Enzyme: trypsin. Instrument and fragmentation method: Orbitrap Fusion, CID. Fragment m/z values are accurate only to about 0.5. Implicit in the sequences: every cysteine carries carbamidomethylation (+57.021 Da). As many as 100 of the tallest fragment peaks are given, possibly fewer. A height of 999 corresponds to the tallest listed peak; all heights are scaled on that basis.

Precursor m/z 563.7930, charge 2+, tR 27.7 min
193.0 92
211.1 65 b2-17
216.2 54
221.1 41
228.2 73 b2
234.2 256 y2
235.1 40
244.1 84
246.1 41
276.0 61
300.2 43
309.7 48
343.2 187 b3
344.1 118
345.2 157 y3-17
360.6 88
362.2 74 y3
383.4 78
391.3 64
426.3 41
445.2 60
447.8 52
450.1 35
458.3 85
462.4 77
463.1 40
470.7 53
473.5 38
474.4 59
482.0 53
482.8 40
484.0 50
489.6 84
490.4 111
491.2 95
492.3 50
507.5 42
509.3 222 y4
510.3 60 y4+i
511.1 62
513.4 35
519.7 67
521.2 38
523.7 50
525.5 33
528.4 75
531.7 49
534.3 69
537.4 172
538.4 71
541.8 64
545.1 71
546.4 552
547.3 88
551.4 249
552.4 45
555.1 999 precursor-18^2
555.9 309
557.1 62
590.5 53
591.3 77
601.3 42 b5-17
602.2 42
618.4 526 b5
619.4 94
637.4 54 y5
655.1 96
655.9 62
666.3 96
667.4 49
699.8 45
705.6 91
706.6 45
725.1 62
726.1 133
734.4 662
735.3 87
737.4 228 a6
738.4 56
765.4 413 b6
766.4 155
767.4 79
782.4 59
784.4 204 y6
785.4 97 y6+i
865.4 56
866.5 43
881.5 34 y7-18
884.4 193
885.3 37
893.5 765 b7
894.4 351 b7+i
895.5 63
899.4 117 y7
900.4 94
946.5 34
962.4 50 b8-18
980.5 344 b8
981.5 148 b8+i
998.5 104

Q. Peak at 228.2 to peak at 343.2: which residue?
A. The residue matching the gap of 115.0 is aspartate (D), residue mass 115.0.

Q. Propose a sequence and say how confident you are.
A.
* ARDFQFQSK	99%

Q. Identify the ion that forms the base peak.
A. At m/z 555.1: precursor-18^2, corresponding to the whole peptide after loss of water.

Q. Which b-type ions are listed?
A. b2, b3, b5, b6, b7 and b8.

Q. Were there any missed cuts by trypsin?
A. missed=1; after R2.

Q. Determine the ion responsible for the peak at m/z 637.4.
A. At m/z 637.4 the ion is y5, which denotes the last 5 residues (QFQSK), charge 1+.